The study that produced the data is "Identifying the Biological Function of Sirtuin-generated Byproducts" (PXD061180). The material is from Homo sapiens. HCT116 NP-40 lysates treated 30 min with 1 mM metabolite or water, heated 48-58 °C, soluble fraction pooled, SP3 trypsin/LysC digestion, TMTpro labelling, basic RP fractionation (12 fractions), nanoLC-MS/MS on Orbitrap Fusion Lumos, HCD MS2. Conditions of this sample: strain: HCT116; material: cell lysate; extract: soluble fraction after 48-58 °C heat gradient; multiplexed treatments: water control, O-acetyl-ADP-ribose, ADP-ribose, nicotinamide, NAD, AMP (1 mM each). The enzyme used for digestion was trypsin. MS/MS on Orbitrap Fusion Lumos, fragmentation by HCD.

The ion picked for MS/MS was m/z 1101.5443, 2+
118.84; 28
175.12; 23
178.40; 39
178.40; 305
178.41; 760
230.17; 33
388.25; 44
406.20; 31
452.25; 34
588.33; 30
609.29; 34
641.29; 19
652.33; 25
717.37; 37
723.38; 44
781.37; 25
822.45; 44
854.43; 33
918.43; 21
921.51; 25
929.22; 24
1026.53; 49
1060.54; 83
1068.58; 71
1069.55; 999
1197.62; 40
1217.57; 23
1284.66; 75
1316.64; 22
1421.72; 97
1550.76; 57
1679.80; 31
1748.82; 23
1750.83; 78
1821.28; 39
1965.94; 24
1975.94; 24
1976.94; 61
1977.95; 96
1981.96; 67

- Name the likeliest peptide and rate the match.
  (+304.21)-M(+15.99)AEEHSEFVVGFISGSR
Confidence: 99%

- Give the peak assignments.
  175.12 [y1], 406.20 [y4], 452.25 [b1], 588.33 [b3-CH4SO], 641.29 [b8 2+], 652.33 [b3], 717.37 [b4-CH4SO], 723.38 [y7], 781.37 [b4], 822.45 [y8], 854.43 [b5-CH4SO], 918.43 [b5], 921.51 [y9], 1068.58 [y10], 1069.55 [prec-CH4SO 2+], 1197.62 [y11], 1217.57 [b8-CH4SO], 1284.66 [y12], 1316.64 [b9-CH4SO], 1421.72 [y13], 1550.76 [y14], 1679.80 [y15], 1750.83 [y16]

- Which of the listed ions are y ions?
  y1, y4, y7, y8, y9, y10, y11, y12, y13, y14, y15 and y16.